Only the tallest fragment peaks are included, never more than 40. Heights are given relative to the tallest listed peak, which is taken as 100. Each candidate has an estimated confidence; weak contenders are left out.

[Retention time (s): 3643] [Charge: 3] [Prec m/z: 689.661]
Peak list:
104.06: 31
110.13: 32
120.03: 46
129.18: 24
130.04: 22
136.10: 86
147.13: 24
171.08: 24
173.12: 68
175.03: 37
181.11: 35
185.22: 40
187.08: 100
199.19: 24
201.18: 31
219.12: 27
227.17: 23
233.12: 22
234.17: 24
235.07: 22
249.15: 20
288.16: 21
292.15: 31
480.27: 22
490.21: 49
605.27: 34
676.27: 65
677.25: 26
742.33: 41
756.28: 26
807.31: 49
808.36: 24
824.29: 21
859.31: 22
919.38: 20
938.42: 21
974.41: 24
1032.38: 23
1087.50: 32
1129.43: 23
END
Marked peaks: [(175.03, "y1 +R"), (490.21, "y4 +TIT"), (605.27, "y5 +D"), (676.27, "y6 +A"), (807.31, "y7 +M"), (938.42, "y8 +M"), (201.18, "b2 +TV"), (824.29, "b8"), (1129.43, "b11 +YAA"), (974.41, "y18-18(2+)"), (173.12, "a2"), (104.06, "M immonium"), (110.13, "H immonium"), (136.10, "Y immonium"), (677.25, "y6 iso1"), (808.36, "y7 iso1")]
What it could be: {"TVEVSHGNYAAMMADTITR": "90%"}
Formula: C86H139N25O30S2
Calculated monoisotopic mass: 2065.9561 Da
Explained intensity: 46%
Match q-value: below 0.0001

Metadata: This one is from Salmonella phage SPN3US. The study asks whether mass spectrometry can characterise the proteome of the giant Salmonella phage SPN3US during liquid infection of Salmonella Typhimurium. Cultures were infected with phage or mock-infected with buffer and sampled at several time points after infection. Whole-cell proteins were separated by SDS-PAGE and each lane was cut into slices for LC-MS/MS. Peptides were generated by digestion with trypsin. Instrument: Orbitrap Fusion Lumos. Expect fragment mass errors of up to 0.5 m/z.